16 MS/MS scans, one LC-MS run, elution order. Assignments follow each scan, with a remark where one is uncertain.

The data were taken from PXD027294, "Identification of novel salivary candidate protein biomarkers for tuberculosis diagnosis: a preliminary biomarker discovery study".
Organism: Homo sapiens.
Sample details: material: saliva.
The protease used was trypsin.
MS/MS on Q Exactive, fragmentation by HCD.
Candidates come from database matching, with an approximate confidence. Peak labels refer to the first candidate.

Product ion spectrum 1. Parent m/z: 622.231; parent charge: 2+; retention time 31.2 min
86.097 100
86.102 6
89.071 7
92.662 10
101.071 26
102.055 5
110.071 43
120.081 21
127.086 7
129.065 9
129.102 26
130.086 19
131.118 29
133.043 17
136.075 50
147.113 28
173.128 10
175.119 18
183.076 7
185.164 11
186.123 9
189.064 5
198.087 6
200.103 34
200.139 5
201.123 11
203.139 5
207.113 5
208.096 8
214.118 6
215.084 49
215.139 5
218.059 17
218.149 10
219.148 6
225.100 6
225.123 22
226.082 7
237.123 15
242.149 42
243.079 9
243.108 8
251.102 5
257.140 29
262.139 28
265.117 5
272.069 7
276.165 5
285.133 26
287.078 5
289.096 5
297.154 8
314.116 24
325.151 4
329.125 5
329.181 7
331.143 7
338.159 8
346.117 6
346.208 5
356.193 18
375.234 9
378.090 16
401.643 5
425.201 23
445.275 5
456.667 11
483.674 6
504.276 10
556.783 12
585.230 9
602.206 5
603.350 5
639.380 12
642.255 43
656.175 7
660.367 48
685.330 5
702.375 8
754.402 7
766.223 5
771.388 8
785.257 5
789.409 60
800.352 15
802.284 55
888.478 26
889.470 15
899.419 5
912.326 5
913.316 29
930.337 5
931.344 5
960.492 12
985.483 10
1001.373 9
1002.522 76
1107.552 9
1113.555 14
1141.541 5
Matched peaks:
802.28	y6
136.08	Imm-Y
215.08	a2
642.26	y5
913.32	y7-NH3
262.14	y2
147.11	y1
101.07	Imm-Q
129.10	y1-H2O
314.12	b3
425.20	y3
130.09	y1-NH3
133.04	Imm-C(cam)
378.09	C[Carbamidomethyl]GC[Carbamidomethyl] internal
456.67	y7-H2O++
585.23	y4
243.08	b2
1001.37	y8
346.12	QC[Carbamidomethyl]G internal
602.21	b5
785.26	y6-NH3
912.33	y7-H2O
401.64	y6++
930.34	y7
First choice: C[Pyro-carbamidomethyl]VAQC[Carbamidomethyl]GC[Carbamidomethyl]YDK
Confidence: 0.75

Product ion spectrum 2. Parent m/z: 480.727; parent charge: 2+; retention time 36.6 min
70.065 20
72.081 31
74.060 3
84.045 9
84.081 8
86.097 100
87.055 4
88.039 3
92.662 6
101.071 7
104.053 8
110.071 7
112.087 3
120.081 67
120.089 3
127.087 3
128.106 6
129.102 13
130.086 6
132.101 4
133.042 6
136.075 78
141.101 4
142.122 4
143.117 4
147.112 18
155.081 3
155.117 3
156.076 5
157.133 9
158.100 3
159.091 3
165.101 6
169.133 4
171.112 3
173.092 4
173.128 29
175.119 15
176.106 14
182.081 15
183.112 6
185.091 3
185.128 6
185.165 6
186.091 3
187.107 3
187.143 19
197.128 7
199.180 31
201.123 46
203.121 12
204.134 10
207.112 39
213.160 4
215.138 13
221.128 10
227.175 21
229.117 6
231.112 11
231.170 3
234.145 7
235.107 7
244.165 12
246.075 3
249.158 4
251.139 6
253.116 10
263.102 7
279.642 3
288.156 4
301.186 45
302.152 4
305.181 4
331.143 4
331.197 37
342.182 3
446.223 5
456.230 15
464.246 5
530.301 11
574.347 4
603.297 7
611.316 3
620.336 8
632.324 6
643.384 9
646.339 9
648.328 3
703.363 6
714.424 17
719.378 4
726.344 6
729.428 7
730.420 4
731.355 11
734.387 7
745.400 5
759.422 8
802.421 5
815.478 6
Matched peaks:
136.08	Imm-Y
120.08	Imm-F
301.19	y3
207.11	a2
70.07	Imm-P
147.11	y1
129.10	y1-H2O
204.13	y2
84.08	Imm-K-NH3
235.11	b2
130.09	y1-NH3
726.34	y6
464.25	y4
88.04	Imm-D
611.32	y5
187.11	y2-NH3
First choice: AYDFYPGK
Confidence: 0.90
Modifications: none | Formula: C47H61N9O13 | Protein: Zinc-alpha-2-glycoprotein (AZGP1, P25311)

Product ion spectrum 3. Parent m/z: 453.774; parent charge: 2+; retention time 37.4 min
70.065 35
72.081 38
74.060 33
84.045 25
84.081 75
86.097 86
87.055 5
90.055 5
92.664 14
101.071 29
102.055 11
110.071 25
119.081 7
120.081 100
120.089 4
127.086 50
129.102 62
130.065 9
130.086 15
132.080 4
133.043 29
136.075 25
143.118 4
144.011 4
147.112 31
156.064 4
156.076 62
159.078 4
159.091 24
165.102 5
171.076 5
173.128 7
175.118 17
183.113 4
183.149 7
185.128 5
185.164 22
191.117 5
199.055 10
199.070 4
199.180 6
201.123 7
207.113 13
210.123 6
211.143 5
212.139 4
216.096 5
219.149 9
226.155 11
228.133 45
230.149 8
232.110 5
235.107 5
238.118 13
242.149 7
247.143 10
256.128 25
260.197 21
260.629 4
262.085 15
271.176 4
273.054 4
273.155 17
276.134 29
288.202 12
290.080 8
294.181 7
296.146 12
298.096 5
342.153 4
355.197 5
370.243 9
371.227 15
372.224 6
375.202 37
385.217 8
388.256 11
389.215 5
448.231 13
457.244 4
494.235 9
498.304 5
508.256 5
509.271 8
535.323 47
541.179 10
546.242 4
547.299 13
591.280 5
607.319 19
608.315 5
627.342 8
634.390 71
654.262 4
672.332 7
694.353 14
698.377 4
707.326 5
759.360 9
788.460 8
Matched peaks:
120.08	Imm-F
86.10	Imm-L/I
84.08	Imm-K-NH3
634.39	y5
129.10	y1-H2O
535.32	y4
72.08	Imm-V
375.20	VFQ internal
74.06	a1
147.11	y1
101.07	Imm-Q
84.05	Imm-Q-NH3
256.13	b2-NH3
260.20	y2
273.16	b2
371.23	y3-NH3
130.09	y1-NH3
388.26	y3
370.24	y3-H2O
788.46	y6-NH3
372.22	b3
389.22	FQL internal
355.20	b3-NH3
First choice: TK[Carbamyl]VFQLK
Confidence: 0.90
Modifications: carbamylation on K2 | Formula: C42H71N11O11 | Protein: Alpha-2-macroglobulin (A2M, P01023)

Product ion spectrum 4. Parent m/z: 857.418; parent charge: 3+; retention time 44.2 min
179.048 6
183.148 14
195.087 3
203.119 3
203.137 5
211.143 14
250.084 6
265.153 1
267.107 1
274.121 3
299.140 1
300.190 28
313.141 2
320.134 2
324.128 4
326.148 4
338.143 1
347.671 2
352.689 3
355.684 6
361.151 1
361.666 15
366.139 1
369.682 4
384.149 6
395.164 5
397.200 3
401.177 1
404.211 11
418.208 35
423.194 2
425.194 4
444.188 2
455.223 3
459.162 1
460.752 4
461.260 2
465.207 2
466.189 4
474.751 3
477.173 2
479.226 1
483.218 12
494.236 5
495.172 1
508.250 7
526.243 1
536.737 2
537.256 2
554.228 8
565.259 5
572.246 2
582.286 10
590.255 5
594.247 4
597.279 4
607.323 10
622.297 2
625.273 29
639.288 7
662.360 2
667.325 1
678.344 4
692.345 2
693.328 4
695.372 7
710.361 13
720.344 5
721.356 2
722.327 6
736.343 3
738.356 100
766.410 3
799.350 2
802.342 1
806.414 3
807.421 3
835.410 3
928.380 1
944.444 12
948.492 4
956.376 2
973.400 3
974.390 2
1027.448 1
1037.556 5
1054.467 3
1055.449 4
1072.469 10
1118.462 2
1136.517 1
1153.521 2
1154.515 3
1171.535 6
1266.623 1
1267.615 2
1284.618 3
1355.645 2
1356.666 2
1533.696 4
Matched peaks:
418.21	y3
1072.47	y19++
736.34	y13++
1356.67	y12
401.18	y3-NH3
1136.52	y20++
First choice: ALIQTC[Carbamidomethyl]LNSPDSPPRSDPTTDQR selected as M+1
Confidence: 0.30

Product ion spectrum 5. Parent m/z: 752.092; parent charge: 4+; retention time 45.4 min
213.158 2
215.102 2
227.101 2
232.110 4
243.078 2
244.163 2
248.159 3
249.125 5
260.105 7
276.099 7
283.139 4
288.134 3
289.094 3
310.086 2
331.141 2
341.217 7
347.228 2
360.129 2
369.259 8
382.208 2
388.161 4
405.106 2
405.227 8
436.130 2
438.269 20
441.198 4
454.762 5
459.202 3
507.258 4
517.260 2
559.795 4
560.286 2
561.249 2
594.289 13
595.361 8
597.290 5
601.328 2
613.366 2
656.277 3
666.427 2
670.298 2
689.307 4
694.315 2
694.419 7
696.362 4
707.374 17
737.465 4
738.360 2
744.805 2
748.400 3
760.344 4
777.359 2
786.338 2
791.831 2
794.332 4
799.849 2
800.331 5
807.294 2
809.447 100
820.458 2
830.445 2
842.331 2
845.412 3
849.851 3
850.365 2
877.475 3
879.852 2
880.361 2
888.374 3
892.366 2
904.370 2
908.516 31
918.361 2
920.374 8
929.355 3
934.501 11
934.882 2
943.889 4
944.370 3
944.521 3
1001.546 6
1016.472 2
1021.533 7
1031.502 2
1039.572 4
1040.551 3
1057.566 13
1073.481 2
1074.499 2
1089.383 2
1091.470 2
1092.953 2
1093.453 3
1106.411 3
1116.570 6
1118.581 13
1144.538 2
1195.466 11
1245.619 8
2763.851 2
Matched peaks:
707.37	y6
594.29	y5
1118.58	y11
934.50	y9
1021.53	y10
943.89	b16++
559.80	y11++
507.26	y4
248.16	y2
877.48	y8
1093.45	b20++ isotope
929.36	b8
288.13	b3
880.36	b15++ isotope
842.33	b7
799.85	b14++
1089.38	b9
347.23	y3
1092.95	b20++
879.85	b15++
820.46	y7
934.88	b16-H2O++
First choice: GMVC[Carbamidomethyl]QEHSC[Carbamidomethyl]KPGQVC[Carbamidomethyl]QPSGGILSC[Carbamidomethyl]VTK selected as M+1
Confidence: 0.85
Modifications: carbamidomethylation on C4, carbamidomethylation on C9, carbamidomethylation on C15 and carbamidomethylation on C24 | Formula: C121H202N38O41S5 | Protein: IgGFc-binding protein (FCGBP, Q9Y6R7)

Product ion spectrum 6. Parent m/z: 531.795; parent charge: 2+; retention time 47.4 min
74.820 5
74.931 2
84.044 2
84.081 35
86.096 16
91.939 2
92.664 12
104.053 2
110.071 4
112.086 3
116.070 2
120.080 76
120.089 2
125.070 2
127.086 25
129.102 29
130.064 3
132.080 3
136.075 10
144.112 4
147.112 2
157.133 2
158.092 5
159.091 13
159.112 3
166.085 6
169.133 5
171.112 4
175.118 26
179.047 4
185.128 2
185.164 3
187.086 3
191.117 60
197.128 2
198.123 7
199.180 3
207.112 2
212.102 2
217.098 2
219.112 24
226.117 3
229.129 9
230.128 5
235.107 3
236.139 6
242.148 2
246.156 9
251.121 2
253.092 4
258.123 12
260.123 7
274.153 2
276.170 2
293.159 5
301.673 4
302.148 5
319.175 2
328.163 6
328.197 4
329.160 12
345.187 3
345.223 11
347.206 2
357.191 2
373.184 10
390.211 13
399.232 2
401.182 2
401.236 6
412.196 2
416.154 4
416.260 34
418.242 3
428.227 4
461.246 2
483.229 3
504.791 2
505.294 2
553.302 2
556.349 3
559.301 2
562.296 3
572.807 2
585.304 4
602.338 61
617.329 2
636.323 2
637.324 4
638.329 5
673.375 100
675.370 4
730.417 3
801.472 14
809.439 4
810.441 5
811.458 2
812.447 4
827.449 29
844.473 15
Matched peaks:
673.38	y6
120.08	Imm-F
602.34	y5
191.12	a2
416.26	y4
827.45	y7-NH3
175.12	y1
219.11	b2
844.47	y7
159.09	Imm-W
390.21	b3
329.16	AWA internal
258.12	AW internal
345.22	y3
373.18	b3-NH3
229.13	y2-NH3
246.16	y2
230.13	AW-CO internal
158.09	y1-NH3
293.16	y5-NH3++
328.20	y3-NH3
301.67	y5++
171.11	AV internal
428.23	AWAV internal
112.09	Imm-R-NH3
399.23	y4-NH3
357.19	WAV internal
461.25	b4
319.18	FK[Carbamyl] internal
242.15	AVA internal
First choice: AFK[Carbamyl]AWAVAR
Confidence: 0.90
Modifications: carbamylation on K3 | Formula: C50H75N15O11 | Protein: Albumin (ALB, P02768)

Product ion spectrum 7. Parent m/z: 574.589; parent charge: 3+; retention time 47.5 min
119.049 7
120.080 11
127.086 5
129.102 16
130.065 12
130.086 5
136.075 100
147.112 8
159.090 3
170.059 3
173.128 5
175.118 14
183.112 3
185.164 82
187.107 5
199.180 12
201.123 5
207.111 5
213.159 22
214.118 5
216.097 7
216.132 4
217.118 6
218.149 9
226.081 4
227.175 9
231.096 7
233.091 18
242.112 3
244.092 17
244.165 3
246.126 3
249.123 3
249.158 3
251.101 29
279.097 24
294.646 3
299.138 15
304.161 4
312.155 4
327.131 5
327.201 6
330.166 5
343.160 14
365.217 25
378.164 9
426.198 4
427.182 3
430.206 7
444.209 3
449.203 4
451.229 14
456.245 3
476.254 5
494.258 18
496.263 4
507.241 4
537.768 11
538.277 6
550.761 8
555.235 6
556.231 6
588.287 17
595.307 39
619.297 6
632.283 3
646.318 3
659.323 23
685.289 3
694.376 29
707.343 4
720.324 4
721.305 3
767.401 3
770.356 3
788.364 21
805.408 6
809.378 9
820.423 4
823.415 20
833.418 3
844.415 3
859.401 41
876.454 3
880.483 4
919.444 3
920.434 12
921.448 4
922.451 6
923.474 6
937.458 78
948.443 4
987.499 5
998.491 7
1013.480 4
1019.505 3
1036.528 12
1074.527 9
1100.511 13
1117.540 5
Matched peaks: none made
First choice: unidentified

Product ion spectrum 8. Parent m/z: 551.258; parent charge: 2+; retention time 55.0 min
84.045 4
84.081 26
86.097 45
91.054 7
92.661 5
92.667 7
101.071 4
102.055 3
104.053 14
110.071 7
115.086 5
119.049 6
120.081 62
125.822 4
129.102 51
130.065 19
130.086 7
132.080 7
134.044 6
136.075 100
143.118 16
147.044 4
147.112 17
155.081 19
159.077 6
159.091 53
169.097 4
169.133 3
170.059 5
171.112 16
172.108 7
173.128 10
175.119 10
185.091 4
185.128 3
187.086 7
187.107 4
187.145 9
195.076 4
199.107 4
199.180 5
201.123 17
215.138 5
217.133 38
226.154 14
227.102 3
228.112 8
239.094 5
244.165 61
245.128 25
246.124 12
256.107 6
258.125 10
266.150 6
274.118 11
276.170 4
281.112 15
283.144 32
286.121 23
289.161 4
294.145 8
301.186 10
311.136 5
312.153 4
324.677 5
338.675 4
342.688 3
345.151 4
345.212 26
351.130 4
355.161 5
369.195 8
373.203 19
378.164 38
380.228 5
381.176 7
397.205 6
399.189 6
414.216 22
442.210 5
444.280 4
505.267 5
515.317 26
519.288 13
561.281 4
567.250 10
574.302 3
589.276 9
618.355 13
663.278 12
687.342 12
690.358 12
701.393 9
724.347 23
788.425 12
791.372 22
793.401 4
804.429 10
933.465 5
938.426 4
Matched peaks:
136.08	Imm-Y
120.08	Imm-F
378.16	y3
283.14	a2
84.08	Imm-K-NH3
724.35	b6
286.12	PGM internal
791.37	y7
414.22	KPGM internal
281.11	y2
104.05	Imm-M
663.28	y6
134.04	y1
311.14	b2
First choice: YFKPGMPFD
Confidence: 0.80

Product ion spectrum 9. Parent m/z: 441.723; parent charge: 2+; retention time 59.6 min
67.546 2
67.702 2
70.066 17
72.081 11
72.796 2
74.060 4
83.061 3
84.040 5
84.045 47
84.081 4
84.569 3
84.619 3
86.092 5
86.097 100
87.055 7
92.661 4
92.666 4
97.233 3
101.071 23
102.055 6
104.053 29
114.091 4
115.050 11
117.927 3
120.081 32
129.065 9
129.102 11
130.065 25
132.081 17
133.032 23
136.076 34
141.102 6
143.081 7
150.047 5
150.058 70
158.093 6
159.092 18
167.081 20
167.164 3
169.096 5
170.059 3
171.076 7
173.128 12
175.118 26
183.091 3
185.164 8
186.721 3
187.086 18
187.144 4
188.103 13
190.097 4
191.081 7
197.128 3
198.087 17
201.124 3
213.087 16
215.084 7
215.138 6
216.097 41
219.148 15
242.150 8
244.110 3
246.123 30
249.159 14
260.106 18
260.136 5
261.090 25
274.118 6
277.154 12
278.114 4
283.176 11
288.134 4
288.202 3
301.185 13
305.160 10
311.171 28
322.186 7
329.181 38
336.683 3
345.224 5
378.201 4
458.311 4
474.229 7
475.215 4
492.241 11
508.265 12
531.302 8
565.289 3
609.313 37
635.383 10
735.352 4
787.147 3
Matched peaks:
86.10	Imm-L/I
150.06	y1
84.05	Imm-Q-NH3
216.10	b2
329.18	b3
136.08	Imm-Y
104.05	Imm-M
311.17	b3-H2O
261.09	y2-NH3
101.07	Imm-Q
260.11	y2-H2O
198.09	b2-H2O
301.19	a3
188.10	a2
492.24	b4
474.23	b4-H2O
87.06	a1
278.11	y2
74.06	Imm-T
475.22	b4-NH3
378.20	TLY internal
First choice: NTLYLQM
Confidence: 0.95
Modifications: none | Formula: C39H63N9O12S

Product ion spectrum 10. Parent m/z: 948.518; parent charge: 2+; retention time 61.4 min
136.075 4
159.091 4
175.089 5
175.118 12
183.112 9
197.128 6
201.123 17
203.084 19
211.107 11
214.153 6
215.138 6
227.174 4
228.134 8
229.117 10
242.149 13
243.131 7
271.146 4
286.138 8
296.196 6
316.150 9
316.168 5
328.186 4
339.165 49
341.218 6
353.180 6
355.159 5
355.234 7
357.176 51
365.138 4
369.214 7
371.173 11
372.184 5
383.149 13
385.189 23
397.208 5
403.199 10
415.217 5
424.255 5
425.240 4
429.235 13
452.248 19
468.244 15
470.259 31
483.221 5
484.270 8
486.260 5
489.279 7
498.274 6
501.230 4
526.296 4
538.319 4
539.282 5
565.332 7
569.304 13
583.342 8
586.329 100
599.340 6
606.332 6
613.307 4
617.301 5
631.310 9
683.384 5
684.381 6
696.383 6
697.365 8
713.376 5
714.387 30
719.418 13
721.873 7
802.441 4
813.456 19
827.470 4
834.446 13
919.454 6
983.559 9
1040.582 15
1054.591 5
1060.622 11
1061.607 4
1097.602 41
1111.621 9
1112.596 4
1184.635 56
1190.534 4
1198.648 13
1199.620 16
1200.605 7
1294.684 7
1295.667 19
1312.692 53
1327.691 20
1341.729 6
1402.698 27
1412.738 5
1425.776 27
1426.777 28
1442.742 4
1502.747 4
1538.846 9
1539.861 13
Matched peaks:
586.33	y6
1184.64	y13
1097.60	y12
714.39	y7
1426.78	y15
813.46	y8
1295.67	y14-H2O
201.12	a2
1040.58	y11
1539.86	y16
569.30	y6-NH3
211.11	b2-H2O
229.12	b2
983.56	y10
697.37	y7-NH3
583.34	b12-NH3++
489.28	y5
696.38	y7-H2O
415.22	y4-NH3
First choice: EVKLLESGGGLVQPGGS[Formyl]LK
Confidence: 0.80

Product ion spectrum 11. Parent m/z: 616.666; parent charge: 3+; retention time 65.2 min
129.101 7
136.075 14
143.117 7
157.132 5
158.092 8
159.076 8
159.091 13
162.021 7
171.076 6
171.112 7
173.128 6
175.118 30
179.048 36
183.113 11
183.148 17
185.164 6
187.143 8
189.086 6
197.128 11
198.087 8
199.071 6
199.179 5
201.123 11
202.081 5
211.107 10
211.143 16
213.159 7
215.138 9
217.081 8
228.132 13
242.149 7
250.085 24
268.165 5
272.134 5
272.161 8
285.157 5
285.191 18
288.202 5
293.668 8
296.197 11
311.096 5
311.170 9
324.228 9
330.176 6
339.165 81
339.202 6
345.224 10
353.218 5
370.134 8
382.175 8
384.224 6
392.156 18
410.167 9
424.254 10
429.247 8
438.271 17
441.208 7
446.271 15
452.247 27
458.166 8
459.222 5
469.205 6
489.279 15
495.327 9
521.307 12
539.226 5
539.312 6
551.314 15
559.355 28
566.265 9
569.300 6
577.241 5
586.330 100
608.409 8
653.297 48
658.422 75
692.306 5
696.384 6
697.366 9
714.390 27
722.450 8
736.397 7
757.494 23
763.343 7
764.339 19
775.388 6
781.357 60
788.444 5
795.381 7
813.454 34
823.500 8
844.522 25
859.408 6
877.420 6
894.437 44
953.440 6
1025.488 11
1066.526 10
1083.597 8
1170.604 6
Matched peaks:
781.36	y6
653.30	y5
894.44	y7
175.12	y1
392.16	NYN internal
285.19	b2
438.27	PLLN internal
136.08	Imm-Y
1025.49	y8
183.11	b3-NH3++
296.20	b5-NH3++
324.23	PLL internal
495.33	b4
566.27	y4
382.18	y6-H2O++
158.09	y1-NH3
823.50	b7
608.41	b5
722.45	b6
763.34	y6-H2O
877.42	y7-NH3
272.13	y2-NH3
268.17	b2-NH3
353.22	b6-NH3++
First choice: LK[Carbamyl]PLLNTMIQSNYNR
Confidence: 0.85
Alternatives: [Carbamyl]-LKPLLNTMIQSNYNR - 0.05
Positional isomers that this scan does not fully resolve.
Modifications: carbamylation on K2 | Formula: C80H134N24O24S | Protein: Transcobalamin-1 (TCN1, P20061)

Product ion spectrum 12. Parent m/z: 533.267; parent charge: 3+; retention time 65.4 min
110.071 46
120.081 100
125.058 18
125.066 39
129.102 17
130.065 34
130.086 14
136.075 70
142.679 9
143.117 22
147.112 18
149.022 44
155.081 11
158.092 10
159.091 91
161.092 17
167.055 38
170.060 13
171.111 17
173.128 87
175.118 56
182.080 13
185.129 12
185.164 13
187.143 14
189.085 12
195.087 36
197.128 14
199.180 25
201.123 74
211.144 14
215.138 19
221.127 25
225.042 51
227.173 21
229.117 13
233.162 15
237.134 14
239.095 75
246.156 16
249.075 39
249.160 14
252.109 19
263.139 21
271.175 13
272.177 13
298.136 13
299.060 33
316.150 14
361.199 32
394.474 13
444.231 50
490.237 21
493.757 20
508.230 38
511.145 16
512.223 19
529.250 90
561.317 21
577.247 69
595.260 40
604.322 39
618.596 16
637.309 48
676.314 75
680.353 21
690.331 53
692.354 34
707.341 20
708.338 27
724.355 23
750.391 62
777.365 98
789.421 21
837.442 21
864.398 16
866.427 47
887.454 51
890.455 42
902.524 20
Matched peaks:
120.08	Imm-F
777.37	y6
159.09	Imm-W
529.25	y4
676.31	y5
577.25	b8-H2O
175.12	y1
690.33	b9-H2O
110.07	Imm-H
890.46	y7
595.26	b8
508.23	b7
195.09	b2
708.34	b9
493.76	y8-NH3++
252.11	b3
512.22	y4-NH3
246.16	y2
298.14	b8++
158.09	y1-NH3
First choice: GHGAGGASILTFWD[Dehydrated]AR
Confidence: 0.90
Modifications: dehydration on D14 | Formula: C72H104N22O20

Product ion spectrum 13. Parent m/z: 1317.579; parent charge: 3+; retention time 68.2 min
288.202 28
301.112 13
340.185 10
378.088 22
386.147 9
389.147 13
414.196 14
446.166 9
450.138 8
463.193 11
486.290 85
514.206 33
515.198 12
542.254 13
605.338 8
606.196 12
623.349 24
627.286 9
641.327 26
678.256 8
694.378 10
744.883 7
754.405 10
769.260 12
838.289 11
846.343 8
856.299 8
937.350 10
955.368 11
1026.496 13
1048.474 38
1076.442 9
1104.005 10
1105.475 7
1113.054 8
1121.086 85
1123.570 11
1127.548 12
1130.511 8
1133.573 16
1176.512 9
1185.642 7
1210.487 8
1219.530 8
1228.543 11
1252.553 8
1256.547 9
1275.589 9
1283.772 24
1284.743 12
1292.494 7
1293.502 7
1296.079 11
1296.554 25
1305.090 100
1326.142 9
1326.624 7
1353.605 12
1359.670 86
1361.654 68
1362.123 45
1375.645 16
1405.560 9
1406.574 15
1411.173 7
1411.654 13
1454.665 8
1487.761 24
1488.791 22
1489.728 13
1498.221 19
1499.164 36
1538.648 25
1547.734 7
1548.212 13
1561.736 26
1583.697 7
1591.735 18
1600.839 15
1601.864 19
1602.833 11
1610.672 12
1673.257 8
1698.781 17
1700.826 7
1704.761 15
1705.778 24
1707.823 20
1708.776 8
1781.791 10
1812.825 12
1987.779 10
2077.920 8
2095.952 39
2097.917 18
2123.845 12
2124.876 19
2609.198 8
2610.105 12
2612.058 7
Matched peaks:
486.29	y4
1362.12	y24++
2095.95	y18
1048.47	y18++
1561.74	y14
1296.55	y23-H2O++
623.35	y5
378.09	C[Carbamidomethyl]GC[Carbamidomethyl] internal
1591.74	y29++
1698.78	y15
1375.65	y12
1026.50	y9
389.15	b3
1411.65	y25++
1548.21	y28++
2610.11	y23
1812.83	y16
606.20	b5
1353.61	y24-NH3++
769.26	b6
1127.55	y10
838.29	b7-H2O
955.37	b8
1228.54	y21++
694.38	y6
937.35	b8-H2O
1781.79	y32++
1104.01	y19-H2O++
340.19	PEL internal
446.17	b4
386.15	PGC[Carbamidomethyl]A internal
856.30	b7
1219.53	y21-H2O++
1210.49	b11-H2O
605.34	y5-H2O
2077.92	y18-H2O
1673.26	y30++
First choice: DLC[Carbamidomethyl]GC[Carbamidomethyl]YSVSSVLPGC[Carbamidomethyl]AQ[Deamidated]PWNHGETFTC[Carbamidomethyl]TAAHPELK
Confidence: 0.50

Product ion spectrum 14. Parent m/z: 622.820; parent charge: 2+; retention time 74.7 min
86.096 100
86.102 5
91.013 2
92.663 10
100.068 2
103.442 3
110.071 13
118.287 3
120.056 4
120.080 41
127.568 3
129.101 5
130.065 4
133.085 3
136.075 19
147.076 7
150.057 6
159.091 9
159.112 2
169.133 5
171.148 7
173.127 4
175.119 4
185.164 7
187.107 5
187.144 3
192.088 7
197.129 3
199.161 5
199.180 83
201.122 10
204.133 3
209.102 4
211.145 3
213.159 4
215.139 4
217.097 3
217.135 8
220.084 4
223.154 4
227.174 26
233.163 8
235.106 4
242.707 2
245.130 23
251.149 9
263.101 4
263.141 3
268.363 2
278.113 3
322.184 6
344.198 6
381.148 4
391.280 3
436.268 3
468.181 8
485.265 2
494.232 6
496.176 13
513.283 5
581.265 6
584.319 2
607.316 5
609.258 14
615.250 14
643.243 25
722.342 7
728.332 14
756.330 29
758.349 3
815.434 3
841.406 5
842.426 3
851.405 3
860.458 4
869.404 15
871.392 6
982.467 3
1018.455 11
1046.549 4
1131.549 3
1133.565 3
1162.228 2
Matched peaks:
86.10	Imm-L/I
199.18	a2
120.08	Imm-F
227.17	b2
245.13	y2-H2O
869.40	b8
110.07	Imm-H
1018.46	y9
251.15	HL internal
322.18	AHL internal
871.39	y8
150.06	y1
513.28	y4
235.11	FD-CO internal
223.15	HL-CO internal
263.10	FD internal
381.15	GDAH internal
209.10	AH internal
851.41	b8-H2O
1131.55	y10
263.14	y2
584.32	y5
First choice: LLFDGDAHLLM
Confidence: 0.95
Modifications: none | Formula: C57H89N13O16S | Protein: IgGFc-binding protein (FCGBP, Q9Y6R7)

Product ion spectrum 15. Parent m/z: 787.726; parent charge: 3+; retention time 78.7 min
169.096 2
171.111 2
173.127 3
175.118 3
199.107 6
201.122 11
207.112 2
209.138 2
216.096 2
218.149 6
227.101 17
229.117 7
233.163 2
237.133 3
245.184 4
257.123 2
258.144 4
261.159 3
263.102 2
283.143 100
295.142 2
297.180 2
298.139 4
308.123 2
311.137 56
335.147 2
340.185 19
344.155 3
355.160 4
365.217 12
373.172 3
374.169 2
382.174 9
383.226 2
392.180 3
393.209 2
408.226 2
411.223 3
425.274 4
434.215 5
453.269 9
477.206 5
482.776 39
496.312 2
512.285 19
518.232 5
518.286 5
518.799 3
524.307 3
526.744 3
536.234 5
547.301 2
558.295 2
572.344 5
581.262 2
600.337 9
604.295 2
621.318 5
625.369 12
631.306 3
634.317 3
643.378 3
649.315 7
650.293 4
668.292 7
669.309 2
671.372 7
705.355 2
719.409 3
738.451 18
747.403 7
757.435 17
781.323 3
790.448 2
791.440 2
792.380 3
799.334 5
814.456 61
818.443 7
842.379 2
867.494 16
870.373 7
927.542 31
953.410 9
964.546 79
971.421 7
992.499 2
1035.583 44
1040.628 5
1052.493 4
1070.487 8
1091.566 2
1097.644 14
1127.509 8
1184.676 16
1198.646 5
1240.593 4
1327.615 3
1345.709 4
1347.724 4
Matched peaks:
953.41	b10-H2O
1127.51	b12
1070.49	b11
870.37	b9
971.42	b10
668.29	b7
799.33	b8
477.21	b10-H2O++
650.29	b7-H2O
1240.59	b13
245.18	y2
792.38	b16++
237.13	b2
1327.62	b14
781.32	b8-H2O
526.74	b11-H2O++
209.14	a2
581.26	b6
842.38	a9
First choice: HVGTEGSMATVGLSQQLFDSALL
Confidence: 0.90
Modifications: none | Formula: C102H165N27O35S | Protein: BPI fold-containing family B member 2 (BPIFB2, Q8N4F0)

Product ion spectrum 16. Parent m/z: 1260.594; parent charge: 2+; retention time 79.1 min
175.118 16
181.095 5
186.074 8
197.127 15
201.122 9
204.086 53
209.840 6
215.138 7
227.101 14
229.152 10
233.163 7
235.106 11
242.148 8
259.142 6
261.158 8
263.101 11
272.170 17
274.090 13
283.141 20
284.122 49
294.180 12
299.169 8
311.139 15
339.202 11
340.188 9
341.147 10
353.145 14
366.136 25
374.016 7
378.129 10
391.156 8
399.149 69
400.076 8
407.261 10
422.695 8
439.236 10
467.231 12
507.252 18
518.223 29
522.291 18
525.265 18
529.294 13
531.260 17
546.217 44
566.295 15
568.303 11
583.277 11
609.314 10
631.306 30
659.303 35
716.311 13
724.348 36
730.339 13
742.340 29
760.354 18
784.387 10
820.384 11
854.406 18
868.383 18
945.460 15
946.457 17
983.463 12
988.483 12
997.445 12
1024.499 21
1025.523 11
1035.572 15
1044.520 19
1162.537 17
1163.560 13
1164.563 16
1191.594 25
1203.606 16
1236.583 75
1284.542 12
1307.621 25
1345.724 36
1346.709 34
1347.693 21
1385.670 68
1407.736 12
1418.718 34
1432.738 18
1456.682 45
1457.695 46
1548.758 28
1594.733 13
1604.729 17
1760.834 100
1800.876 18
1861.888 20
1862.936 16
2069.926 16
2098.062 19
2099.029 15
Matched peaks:
1760.83	y17
1236.58	y11
399.15	b4
284.12	b3
546.22	b5
659.30	b6
631.31	a6
518.22	a5
742.34	b7-H2O
1548.76	y15
1307.62	y12
1024.50	y9
1861.89	y18
525.27	PDGALA internal
507.25	y4
760.35	b7
854.41	y7
378.13	DDF internal
341.15	PDGA internal
242.15	GAL internal
First choice: PADDFLTPDGALAPDAVEFASSWK
Confidence: 0.90
Modifications: none | Formula: C115H166N26O38 | Protein: IgGFc-binding protein (FCGBP, Q9Y6R7)